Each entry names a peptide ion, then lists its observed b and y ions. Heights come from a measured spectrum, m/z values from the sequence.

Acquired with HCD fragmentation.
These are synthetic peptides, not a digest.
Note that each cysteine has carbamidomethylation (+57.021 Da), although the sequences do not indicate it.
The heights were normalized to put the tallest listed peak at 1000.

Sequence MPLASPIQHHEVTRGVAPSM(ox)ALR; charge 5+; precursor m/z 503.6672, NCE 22
- (175.119,47) (y1)
- (253.641,50) (y4^2)
- (288.203,77) (y2)
- (345.684,71) (y6^2)
- (359.240,426) (y3)
- (413.222,56) (b4)
- (488.258,72) (b9^2)
- (500.254,1000) (b5)
- (506.276,195) (y4)
- (537.298,44) (y10^2)
- (559.627,125) (y15^3)
- (593.308,122) (y5)
- (602.313,178) (y16^3)
- (608.989,483) (b17^3)
- (640.007,85) (y17^3)
- (641.340,101) (b18^3)
- (670.351,207) (b19^3)
- (672.358,130) (y18^3)
- (701.369,94) (y19^3)
- (719.363,99) (b20^3)
- (725.048,183) (y20^3)

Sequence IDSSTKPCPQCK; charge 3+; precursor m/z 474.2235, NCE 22
- (147.113,5) (y1)
- (229.118,295) (b2)
- (266.631,2) (y4^2)
- (307.143,8) (y2)
- (316.150,17) (b3)
- (316.666,1) (b6^2)
- (395.173,16) (y6^2)
- (403.182,1) (b4)
- (435.202,1) (y3)
- (445.208,2) (b8^2)
- (459.220,15) (y7^2)
- (504.230,1) (b5)
- (509.744,51) (y8^2)
- (532.255,20) (y4)
- (553.260,87) (y9^2)
- (596.776,1000) (y10^2)
- (637.779,1) (b11^2)
- (654.290,761) (y11^2)
- (692.285,2) (y5)
- (789.338,48) (y6)
- (917.433,3) (y7)
- (1018.481,1) (y8)

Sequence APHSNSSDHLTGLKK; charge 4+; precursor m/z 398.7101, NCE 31
- (147.113,837) (y1)
- (169.097,230) (b2)
- (194.650,17) (y3^2)
- (223.160,91) (y4^2)
- (254.119,26) (b5^2)
- (266.173,108) (y7^3)
- (273.684,39) (y5^2)
- (275.208,385) (y2)
- (297.635,22) (b6^2)
- (304.515,30) (y8^3)
- (306.156,156) (b3)
- (311.798,29) (b9^3)
- (330.226,72) (y6^2)
- (333.526,22) (y9^3)
- (362.536,50) (y10^3)
- (388.292,71) (y3)
- (393.188,52) (b4)
- (398.756,548) (y7^2)
- (445.313,402) (y4)
- (456.269,251) (y8^2)
- (467.194,127) (b9^2)
- (475.248,621) (y13^3)
- (482.576,351) (b14^3)
- (499.785,385) (y9^2)
- (507.231,106) (b5)
- (507.599,682) (y14^3)
- (543.301,318) (y10^2)
- (546.361,1000) (y5)
- (594.263,75) (b6)
- (600.323,71) (y11^2)
- (602.771,44) (b12^2)
- (643.839,549) (y12^2)
- (659.445,427) (y6)
- (712.368,204) (y13^2)
- (796.322,110) (b8)
- (796.504,78) (y7)
- (911.531,32) (y8)
- (998.563,27) (y9)
- (1085.595,30) (y10)
- (1286.670,15) (y12)

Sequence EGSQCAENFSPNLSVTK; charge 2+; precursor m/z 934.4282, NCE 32
- (147.113,140) (y1)
- (187.071,55) (b2)
- (248.160,445) (y2)
- (274.103,36) (b3)
- (347.229,190) (y3)
- (402.162,107) (b4)
- (434.261,530) (y4)
- (547.345,185) (y5)
- (562.193,43) (b5)
- (633.230,47) (b6)
- (661.388,74) (y6)
- (758.441,1000) (y7)
- (762.272,35) (b7)
- (845.473,589) (y8)
- (876.315,21) (b8)
- (992.541,298) (y9)
- (1023.384,25) (b9)
- (1106.584,337) (y10)
- (1110.416,18) (b10)
- (1235.627,302) (y11)
- (1306.664,243) (y12)
- (1466.694,147) (y13)

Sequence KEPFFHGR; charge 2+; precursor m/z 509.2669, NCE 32
- (175.119,31) (y1)
- (232.140,42) (y2)
- (258.145,57) (b2)
- (332.172,30) (y5^2)
- (369.199,69) (y3)
- (380.698,442) (y6^2)
- (516.268,160) (y4)
- (663.336,119) (y5)
- (760.389,1000) (y6)
- (889.432,146) (y7)

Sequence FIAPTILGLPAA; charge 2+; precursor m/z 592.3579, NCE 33
- (161.092,48) (y2)
- (258.145,1000) (y3)
- (261.160,168) (b2)
- (332.197,45) (b3)
- (371.229,21) (y4)
- (530.297,36) (b5)
- (541.334,23) (y6)
- (643.381,64) (b6)
- (756.465,19) (b7)
- (813.487,107) (b8)
- (926.571,33) (b9)

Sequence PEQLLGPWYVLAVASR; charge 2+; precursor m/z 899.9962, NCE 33
- (175.119,109) (y1)
- (227.103,262) (b2)
- (333.188,102) (y3)
- (355.161,689) (b3)
- (432.257,50) (y4)
- (468.245,383) (b4)
- (503.294,80) (y5)
- (581.324,87) (y10^2)
- (581.329,87) (b5)
- (616.378,72) (y6)
- (638.351,39) (b6)
- (715.446,94) (y7)
- (878.509,84) (y8)
- (1161.641,430) (y10)
- (1218.663,1000) (y11)
- (1331.747,408) (y12)
- (1444.831,138) (y13)
- (1572.890,54) (y14)

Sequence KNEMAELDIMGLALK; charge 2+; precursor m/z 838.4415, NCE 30
- (147.113,970) (y1)
- (243.145,312) (b2)
- (260.197,804) (y2)
- (331.234,750) (y3)
- (372.188,423) (b3)
- (444.318,101) (y4)
- (466.213,72) (b8^2)
- (501.340,585) (y5)
- (503.228,377) (b4)
- (574.265,362) (b5)
- (616.786,321) (b11^2)
- (632.380,478) (y6)
- (673.328,118) (b12^2)
- (745.464,704) (y7)
- (816.392,329) (b7)
- (860.491,666) (y8)
- (931.419,423) (b8)
- (973.575,508) (y9)
- (1102.618,764) (y10)
- (1173.655,1000) (y11)
- (1232.565,446) (b11)
- (1304.695,483) (y12)
- (1345.649,101) (b12)
- (1416.686,376) (b13)
- (1433.738,410) (y13)
- (1547.781,553) (y14)

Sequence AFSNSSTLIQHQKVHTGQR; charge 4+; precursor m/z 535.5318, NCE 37
- (175.119,806) (y1)
- (219.113,531) (b2)
- (233.130,289) (y6^3)
- (360.199,241) (y3)
- (461.247,474) (y4)
- (545.797,629) (y9^2)
- (598.306,1000) (y5)
- (609.826,353) (y10^2)
- (666.368,754) (y11^2)
- (697.374,551) (y6)
- (722.910,422) (y12^2)
- (773.434,272) (y13^2)
- (816.950,599) (y14^2)
- (825.469,493) (y7)
- (860.466,438) (y15^2)
- (953.528,591) (y8)
- (1218.645,413) (y10)

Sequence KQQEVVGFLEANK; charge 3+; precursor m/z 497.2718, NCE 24
- (147.113,20) (y1)
- (257.635,41) (b4^2)
- (261.156,78) (y2)
- (287.663,98) (y5^2)
- (307.169,141) (b5^2)
- (332.193,115) (y3)
- (356.703,47) (b6^2)
- (361.198,75) (y6^2)
- (385.214,71) (b7^2)
- (385.219,71) (b3)
- (389.708,52) (y7^2)
- (439.243,79) (y8^2)
- (458.748,18) (b8^2)
- (461.235,377) (y4)
- (514.262,345) (b4)
- (574.320,521) (y5)
- (613.330,958) (b5)
- (615.330,44) (b11^2)
- (712.399,230) (b6)
- (721.388,193) (y6)
- (769.420,268) (b7)
- (778.409,1000) (y7)
- (877.478,220) (y8)
- (916.489,174) (b8)

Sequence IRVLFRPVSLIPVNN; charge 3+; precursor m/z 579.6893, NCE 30
- (133.061,190) (y1)
- (247.104,197) (y2)
- (270.192,8) (b2)
- (346.172,6) (y3)
- (393.261,5) (b6^2)
- (443.225,108) (y4)
- (534.837,11) (b9^2)
- (591.380,250) (b10^2)
- (647.922,1000) (b11^2)
- (696.448,78) (b12^2)
- (745.982,508) (b13^2)
- (803.004,389) (b14^2)